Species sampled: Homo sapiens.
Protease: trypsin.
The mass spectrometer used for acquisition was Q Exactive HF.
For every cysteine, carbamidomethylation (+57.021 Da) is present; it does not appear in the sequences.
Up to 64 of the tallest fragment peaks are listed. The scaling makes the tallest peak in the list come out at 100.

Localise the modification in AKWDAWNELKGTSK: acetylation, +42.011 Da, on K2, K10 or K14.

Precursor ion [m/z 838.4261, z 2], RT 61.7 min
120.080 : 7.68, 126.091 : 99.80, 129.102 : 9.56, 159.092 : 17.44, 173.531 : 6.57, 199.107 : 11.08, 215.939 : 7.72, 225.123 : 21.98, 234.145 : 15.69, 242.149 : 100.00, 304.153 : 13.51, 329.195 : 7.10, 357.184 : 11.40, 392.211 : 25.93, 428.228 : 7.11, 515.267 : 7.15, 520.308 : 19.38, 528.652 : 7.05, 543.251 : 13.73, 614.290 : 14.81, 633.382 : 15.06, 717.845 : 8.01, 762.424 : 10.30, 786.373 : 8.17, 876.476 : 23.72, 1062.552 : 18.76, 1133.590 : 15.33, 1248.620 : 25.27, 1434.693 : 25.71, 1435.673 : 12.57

It sits on K2: AK[Acetyl]WDAWNELKGTSK. For b2 at 242.149, y11 at 1248.620 and y12 at 1434.693, K2 gives a match and placement on K10 gives none. The observation of b2 at 242.149, y4 at 392.211 and y12 at 1434.693 is consistent with K2 and inconsistent with K14.

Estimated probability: 0.85
Runners-up: [Acetyl]-AKWDAWNELKGTSK - 0.10
Labelled peaks (first sequence):
242.15	b2
126.09	immonium K(ac)-NH3
392.21	y4
1434.69	y12
1248.62	y11
876.48	y8
225.12	b2-NH3
520.31	y5
1062.55	y9
159.09	immonium W
234.15	y2
1133.59	y10
633.38	y6
614.29	b5
543.25	b4
762.42	y7
129.10	y1-H2O
717.85	y12 2+
428.23	b3